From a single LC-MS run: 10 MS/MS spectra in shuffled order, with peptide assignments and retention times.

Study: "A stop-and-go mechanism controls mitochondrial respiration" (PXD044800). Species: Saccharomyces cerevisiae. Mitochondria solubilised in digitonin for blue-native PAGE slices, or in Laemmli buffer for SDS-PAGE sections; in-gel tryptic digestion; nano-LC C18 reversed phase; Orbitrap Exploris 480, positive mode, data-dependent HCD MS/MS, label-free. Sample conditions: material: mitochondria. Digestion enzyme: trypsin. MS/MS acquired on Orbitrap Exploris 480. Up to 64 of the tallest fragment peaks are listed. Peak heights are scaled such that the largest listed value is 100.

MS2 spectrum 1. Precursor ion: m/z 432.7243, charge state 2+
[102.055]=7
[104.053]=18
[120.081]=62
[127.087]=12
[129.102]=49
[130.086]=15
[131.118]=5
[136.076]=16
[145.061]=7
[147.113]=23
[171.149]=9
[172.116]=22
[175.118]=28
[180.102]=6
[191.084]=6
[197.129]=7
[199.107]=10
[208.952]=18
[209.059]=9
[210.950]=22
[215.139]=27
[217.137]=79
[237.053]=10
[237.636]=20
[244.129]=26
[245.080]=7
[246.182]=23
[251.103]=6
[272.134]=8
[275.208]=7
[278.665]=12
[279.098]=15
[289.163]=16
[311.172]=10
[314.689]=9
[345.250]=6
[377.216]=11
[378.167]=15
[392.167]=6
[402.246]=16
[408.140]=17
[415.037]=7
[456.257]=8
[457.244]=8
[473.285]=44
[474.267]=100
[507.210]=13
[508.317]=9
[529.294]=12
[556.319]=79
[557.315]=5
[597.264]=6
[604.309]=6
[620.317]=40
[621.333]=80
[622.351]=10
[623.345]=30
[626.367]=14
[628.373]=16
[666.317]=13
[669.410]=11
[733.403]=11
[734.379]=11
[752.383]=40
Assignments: y1 +R = 175.118, y3 +GG = 289.163, y4 +L = 402.246, y5 +A = 473.285, y6 +M(ox) = 620.317, y7 +I = 733.403, b3 +MIM(ox) = 392.167, y3-NH3 = 272.134, y5-NH3 = 456.257, y6-CH4SO = 556.319, a2 = 217.137, immonium M = 104.053
Match: MIM(ox)ALGGR (99%)
RT (min): 60.0

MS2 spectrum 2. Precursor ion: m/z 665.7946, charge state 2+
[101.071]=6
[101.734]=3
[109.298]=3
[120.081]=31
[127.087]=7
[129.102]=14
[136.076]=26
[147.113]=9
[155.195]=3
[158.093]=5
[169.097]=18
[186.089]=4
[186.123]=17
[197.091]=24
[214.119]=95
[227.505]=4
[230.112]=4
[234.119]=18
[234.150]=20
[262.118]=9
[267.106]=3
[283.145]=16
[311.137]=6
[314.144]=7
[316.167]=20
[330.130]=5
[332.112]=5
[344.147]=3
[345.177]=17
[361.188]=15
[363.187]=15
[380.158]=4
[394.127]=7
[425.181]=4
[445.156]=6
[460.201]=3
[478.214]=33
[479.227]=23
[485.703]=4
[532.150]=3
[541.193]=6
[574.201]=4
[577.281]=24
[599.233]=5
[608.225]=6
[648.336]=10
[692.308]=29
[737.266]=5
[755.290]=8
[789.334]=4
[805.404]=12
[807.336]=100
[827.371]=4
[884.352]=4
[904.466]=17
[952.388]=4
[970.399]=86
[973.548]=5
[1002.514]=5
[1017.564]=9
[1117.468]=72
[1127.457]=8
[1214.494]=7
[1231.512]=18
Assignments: y1 +K = 147.113, y3 +ES = 363.187, y4 +D = 478.214, y5 +V = 577.281, y6 +D = 692.308, y7 +D = 807.336, y8 +Y = 970.399, y8++ = 485.703, y9 +F = 1117.468, y10 +N = 1231.512, b2 +VN = 214.119, b3 +F = 361.188, y1-H2O = 129.102, y3-H2O = 345.177, y4-H2O = 460.201, y8-H2O = 952.388, y10-NH3 = 1214.494, b2-NH3 = 197.091, a2 = 186.123, NF internal = 262.118, FY-CO internal = 283.145, FY internal = 311.137, DDV internal = 330.130, DES internal = 332.112, VDE internal = 344.147, YDD internal = 394.127, NFY internal = 425.181, DDVD internal = 445.156, FYDD internal = 541.193, immonium F = 120.081, immonium Y = 136.076
Match: VNFYDDVDESK (99%)
RT (min): 80.8

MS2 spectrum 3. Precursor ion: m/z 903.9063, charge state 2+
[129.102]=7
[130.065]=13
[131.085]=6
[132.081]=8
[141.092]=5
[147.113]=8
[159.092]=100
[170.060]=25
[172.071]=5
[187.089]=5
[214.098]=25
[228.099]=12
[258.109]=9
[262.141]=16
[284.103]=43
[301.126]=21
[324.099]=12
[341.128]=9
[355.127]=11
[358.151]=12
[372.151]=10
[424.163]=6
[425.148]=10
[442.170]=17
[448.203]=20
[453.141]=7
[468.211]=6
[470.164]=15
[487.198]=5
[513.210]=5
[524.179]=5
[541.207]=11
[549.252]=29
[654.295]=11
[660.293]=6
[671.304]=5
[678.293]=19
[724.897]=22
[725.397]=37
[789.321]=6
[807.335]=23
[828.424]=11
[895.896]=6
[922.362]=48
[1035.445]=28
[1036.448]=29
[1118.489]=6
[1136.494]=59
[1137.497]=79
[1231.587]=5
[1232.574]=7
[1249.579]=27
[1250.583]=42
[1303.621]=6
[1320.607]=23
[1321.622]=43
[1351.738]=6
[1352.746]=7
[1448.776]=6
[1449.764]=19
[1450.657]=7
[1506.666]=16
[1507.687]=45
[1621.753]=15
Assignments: y1 +K = 147.113, y2 +D = 262.141, y4 +GE = 448.203, y5 +T = 549.252, y6 +E = 678.293, y7 +E = 807.335, y8 +D = 922.362, y9 +I = 1035.445, y10 +T = 1136.494, y11 +L = 1249.579, y12 +A = 1320.607, y14 +GE = 1506.666, b2 +WN = 301.126, b3 +G = 358.151, b4 +E = 487.198, y1-H2O = 129.102, y7-H2O = 789.321, y10-H2O = 1118.489, b2-NH3 = 284.103, b3-NH3 = 341.128, b4-NH3 = 470.164, b5-NH3 = 541.207, b6-NH3 = 654.295, NG internal = 172.071, GEA internal = 258.109, NGEA internal = 372.151, immonium W = 159.092, y9 13C = 1036.448, y10 13C = 1137.497
Match: WNGEALTIDEETGEDK (99%)
RT (min): 92.6

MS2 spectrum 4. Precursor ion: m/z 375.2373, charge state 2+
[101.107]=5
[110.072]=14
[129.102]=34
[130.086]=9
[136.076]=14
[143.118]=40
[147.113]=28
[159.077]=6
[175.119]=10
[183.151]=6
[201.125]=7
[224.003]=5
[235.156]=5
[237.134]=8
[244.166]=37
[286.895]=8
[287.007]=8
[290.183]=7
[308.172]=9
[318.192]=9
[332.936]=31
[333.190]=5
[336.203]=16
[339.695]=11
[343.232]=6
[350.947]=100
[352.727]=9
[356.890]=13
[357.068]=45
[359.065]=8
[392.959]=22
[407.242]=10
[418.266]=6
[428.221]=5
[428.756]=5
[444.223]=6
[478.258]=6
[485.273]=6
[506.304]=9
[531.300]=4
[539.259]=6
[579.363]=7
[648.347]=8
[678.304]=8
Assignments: y1 +K = 147.113, y2 +P = 244.166, y3 +V = 343.232, y5 +HV = 579.363, y5++ = 290.183, b3 +GIH = 308.172, b4 +V = 407.242, b5 +V = 506.304, y1-H2O = 129.102, y1-NH3 = 130.086, a2 = 143.118, HVV internal = 336.203, immonium K = 101.107, immonium H = 110.072
Match: GIHVVPK (98%)
RT (min): 34.1

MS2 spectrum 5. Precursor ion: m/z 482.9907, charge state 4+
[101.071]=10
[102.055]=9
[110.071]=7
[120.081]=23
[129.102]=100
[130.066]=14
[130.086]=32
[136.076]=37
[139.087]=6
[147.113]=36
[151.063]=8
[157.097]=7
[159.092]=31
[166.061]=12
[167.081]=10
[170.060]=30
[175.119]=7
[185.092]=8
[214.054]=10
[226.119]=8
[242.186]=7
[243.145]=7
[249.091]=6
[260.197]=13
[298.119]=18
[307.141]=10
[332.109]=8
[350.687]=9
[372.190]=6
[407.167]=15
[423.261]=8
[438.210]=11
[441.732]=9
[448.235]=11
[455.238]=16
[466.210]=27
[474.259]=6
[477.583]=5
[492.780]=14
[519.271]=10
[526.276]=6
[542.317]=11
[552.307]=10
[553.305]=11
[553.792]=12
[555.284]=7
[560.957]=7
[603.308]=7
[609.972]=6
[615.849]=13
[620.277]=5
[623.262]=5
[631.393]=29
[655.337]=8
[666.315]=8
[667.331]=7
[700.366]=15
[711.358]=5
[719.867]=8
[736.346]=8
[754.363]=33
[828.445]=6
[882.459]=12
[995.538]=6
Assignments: y1 +K = 147.113, y2 +L = 260.197, y3 +Y = 423.261, y4 +E = 552.307, y5 +D = 667.331, y6 +S = 754.363, y7 +K = 882.459, y7++ = 441.732, y8 +L = 995.538, y10++ +WQ = 655.337, y11++ +E = 719.867, y13+++ +NK = 560.957, y14+++ +M(ox) = 609.972, b2 +TM(ox) = 249.091, b5 +NKE = 620.277, y1-H2O = 129.102, y1-NH3 = 130.086, y2-H2O = 242.186, y6-H2O = 736.346, y9-H2O++ = 553.305, y9-NH3++ = 553.792, y11-NH3++ = 711.358, b2-CH4SO = 185.092, SDE internal = 332.109, NKE internal = 372.190, immonium Q = 101.071, immonium E = 102.055, immonium Y = 136.076, immonium W = 159.092
Match: TM(ox)NKEWQLKSDEYLK (99%)
RT (min): 78.4

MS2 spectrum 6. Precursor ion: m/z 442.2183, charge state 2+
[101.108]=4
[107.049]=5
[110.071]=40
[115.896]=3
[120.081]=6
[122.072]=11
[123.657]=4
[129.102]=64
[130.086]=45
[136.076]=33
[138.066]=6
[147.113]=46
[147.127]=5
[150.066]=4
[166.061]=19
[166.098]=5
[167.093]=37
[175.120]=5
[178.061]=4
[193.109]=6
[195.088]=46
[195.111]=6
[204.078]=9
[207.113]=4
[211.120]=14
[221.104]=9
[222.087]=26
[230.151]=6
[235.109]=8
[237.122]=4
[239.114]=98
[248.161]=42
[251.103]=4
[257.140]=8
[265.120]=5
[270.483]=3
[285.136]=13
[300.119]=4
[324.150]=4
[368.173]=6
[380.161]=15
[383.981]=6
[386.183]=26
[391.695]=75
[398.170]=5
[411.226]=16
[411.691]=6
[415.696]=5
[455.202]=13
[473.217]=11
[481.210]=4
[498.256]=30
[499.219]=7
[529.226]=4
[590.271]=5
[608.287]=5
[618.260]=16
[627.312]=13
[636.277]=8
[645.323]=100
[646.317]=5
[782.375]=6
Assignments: y1 +K = 147.113, y2 +T = 248.161, y3 +Y = 411.226, y4 +S = 498.256, y5 +F = 645.323, y6 +H = 782.375, y6++ = 391.695, b2 +TH = 239.114, b3 +F = 386.183, b4 +S = 473.217, b5 +Y = 636.277, y1-H2O = 129.102, y1-NH3 = 130.086, y2-H2O = 230.151, y5-H2O = 627.312, b2-H2O = 221.104, b3-H2O = 368.173, b4-H2O = 455.202, b5-H2O = 618.260, a2 = 211.120, FS-CO internal = 207.113, FS internal = 235.109, YT-CO internal = 237.122, SY internal = 251.103, HF-CO internal = 257.140, YT internal = 265.120, HF internal = 285.136, FSY-H2O internal = 380.161, FSY internal = 398.170, FSYT internal = 499.219, immonium K = 101.108, immonium H = 110.071, immonium F = 120.081, immonium Y = 136.076
Match: THFSYTK (99%)
RT (min): 36.9

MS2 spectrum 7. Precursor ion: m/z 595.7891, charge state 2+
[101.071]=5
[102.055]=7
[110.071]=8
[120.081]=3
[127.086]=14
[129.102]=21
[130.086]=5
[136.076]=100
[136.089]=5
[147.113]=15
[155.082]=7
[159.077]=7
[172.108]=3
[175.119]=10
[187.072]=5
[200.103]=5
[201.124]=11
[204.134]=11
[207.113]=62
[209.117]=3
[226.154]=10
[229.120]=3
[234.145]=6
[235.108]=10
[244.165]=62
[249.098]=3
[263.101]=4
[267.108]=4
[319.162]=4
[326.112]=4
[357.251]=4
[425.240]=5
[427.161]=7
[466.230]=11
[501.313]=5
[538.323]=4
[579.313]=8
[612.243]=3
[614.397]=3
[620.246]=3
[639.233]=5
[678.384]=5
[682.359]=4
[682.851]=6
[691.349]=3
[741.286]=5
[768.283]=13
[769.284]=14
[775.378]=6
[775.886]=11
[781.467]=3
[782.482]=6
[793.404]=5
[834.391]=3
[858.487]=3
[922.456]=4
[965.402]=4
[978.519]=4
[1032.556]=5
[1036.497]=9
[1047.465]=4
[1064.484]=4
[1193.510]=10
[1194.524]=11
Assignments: y1 +K = 147.113, y2 +G = 204.134, y3 +D = 319.162, y4 +F = 466.230, y5 +I = 579.313, y6 +V = 678.384, y7 +D = 793.404, y8 +E = 922.456, y9 +N = 1036.497, b2 +GP = 155.082, y1-H2O = 129.102, y1-NH3 = 130.086, a2 = 127.086, immonium E = 102.055, immonium F = 120.081
Match: GPNEDVIFDGK (99%)
RT (min): 79.9

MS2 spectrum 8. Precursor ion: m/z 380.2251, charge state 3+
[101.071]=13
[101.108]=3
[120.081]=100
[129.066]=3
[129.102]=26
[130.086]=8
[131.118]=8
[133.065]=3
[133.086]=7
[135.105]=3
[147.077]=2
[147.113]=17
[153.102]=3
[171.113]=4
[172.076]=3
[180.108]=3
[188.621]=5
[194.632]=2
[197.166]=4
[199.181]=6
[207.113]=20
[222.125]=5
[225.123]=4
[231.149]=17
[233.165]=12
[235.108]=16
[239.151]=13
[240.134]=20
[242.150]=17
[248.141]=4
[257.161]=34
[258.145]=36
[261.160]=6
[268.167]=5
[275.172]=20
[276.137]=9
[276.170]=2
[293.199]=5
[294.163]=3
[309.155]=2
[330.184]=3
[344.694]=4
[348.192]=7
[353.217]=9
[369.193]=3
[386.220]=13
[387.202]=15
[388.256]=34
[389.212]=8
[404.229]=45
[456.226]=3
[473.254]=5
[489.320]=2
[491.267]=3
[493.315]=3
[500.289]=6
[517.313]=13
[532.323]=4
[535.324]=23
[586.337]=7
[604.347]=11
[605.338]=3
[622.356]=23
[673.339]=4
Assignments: y1 +K = 147.113, y2 +Q = 275.172, y3 +L = 388.256, y3++ = 194.632, y4 +F = 535.324, y4++ = 268.167, y5 +S = 622.356, b2 +KQ = 257.161, b3 +F = 404.229, b4 +L = 517.313, b5 +S = 604.347, y1-H2O = 129.102, y1-NH3 = 130.086, y2-NH3 = 258.145, b2-H2O = 239.151, b2-NH3 = 240.134, b2-H2O++ = 120.081, b3-H2O = 386.220, b3-NH3 = 387.202, b4-NH3 = 500.289, b5-H2O = 586.337, b5-NH3++ = 294.163, a1 = 101.108, a4 = 489.320, SF-CO internal = 207.113, FL-CO internal = 233.165, SF internal = 235.108, LQ internal = 242.150, QF-CO internal = 248.141, FL internal = 261.160, QF internal = 276.137, FLS-H2O internal = 330.184, FLS internal = 348.192, immonium Q = 101.071
Match: KQFLSFLQK (99%)
RT (min): 100.6

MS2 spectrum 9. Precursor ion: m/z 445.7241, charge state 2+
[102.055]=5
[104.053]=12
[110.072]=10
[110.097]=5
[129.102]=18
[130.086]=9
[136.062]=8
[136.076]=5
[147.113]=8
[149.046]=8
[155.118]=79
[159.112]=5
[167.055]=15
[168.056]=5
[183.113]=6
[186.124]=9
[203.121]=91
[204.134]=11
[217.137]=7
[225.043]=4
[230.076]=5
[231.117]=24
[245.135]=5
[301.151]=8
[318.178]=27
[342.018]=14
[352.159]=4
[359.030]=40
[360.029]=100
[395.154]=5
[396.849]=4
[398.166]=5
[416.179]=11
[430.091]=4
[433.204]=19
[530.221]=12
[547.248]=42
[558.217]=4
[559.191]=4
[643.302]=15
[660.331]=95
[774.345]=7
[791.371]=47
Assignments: y1 +K = 147.113, y2 +G = 204.134, y3 +N = 318.178, y4 +D = 433.204, y5 +N = 547.248, y6 +L = 660.331, y7 +M = 791.371, b2 +VM = 231.117, y1-H2O = 129.102, y1-NH3 = 130.086, y2-H2O = 186.124, y3-NH3 = 301.151, y4-NH3 = 416.179, y5-NH3 = 530.221, y6-NH3 = 643.302, y7-NH3 = 774.345, a2 = 203.121, ND internal = 230.076, immonium M = 104.053
Match: VMLNDNGK (99%)
RT (min): 36.6

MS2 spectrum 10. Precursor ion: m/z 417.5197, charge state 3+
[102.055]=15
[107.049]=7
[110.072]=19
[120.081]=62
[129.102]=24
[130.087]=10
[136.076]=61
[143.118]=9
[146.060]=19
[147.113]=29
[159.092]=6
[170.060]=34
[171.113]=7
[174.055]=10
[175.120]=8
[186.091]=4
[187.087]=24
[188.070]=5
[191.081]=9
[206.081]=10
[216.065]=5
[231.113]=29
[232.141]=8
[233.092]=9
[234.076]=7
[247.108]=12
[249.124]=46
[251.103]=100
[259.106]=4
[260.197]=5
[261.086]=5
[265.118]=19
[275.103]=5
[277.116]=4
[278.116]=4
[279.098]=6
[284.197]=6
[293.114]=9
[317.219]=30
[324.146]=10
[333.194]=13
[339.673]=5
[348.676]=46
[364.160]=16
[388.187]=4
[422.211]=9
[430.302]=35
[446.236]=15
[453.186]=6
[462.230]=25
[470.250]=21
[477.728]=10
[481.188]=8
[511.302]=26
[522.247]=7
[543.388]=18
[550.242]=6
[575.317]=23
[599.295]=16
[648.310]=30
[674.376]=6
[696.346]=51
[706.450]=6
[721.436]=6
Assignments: y1 +K = 147.113, y2 +W = 333.194, y3 +H = 470.250, y4 +E = 599.295, y5 +P = 696.346, y5++ = 348.676, y6++ +F = 422.211, b2 +DY = 279.098, y1-H2O = 129.102, y1-NH3 = 130.087, y5-H2O++ = 339.673, y7-H2O++ = 477.728, b2-H2O = 261.086, a2 = 251.103, EF-CO internal = 249.124, EF-H2O internal = 259.106, EF internal = 277.116, HW internal = 324.146, PEH internal = 364.160, EHW internal = 453.186, PEHW internal = 550.242, immonium E = 102.055, immonium H = 110.072, immonium F = 120.081, immonium Y = 136.076, immonium W = 159.092
Match: DYEFPEHWK (99%)
Another precursor seems to contribute: EYILGLK [z=2] - y2 = 260.197, b2 = 293.114, y3 = 317.219, y4 = 430.302, y5 = 543.388, y6 = 706.450
RT (min): 92.9